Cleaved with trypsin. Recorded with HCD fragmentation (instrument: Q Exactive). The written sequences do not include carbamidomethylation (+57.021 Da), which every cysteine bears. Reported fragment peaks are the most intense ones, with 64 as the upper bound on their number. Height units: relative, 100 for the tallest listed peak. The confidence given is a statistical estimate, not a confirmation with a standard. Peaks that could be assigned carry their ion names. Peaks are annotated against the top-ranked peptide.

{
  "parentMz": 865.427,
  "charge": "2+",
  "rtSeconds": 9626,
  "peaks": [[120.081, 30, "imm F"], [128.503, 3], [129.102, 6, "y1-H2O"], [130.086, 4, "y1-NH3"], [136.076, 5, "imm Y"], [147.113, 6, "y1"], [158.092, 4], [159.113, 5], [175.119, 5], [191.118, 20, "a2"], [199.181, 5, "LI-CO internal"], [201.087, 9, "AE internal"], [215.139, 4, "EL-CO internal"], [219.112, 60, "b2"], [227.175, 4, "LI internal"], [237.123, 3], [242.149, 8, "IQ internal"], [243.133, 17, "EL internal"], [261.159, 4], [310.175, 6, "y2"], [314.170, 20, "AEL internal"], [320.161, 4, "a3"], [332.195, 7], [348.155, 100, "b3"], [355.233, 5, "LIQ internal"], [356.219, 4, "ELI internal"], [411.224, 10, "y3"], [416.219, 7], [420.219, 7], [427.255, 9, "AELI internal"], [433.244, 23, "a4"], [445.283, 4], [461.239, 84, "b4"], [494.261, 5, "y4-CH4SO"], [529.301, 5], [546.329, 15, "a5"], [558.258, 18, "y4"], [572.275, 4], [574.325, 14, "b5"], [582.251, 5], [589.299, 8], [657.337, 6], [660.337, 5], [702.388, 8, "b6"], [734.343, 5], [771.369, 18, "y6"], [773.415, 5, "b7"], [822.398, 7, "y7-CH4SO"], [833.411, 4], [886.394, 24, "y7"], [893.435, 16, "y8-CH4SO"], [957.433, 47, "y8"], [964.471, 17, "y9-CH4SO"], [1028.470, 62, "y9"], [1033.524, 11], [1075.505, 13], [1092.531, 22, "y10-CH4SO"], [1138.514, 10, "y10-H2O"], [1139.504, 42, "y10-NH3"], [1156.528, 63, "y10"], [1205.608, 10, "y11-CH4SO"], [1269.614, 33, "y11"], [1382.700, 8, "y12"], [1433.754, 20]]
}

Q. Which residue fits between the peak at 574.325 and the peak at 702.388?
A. Peak-to-peak difference 128.063; matches glutamine (Q), residue mass 128.059.

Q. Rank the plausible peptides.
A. FAELIQAADNVM(+15.99)TYK
Chance of being right: 0.99
Runners-up: -

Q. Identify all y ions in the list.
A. y1, y2, y3, y4, y6, y7, y8, y9, y10, y11 and y12.

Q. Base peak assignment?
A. Peak m/z 348.155 -> b3: the first 3 residues (FAE), charge 1+.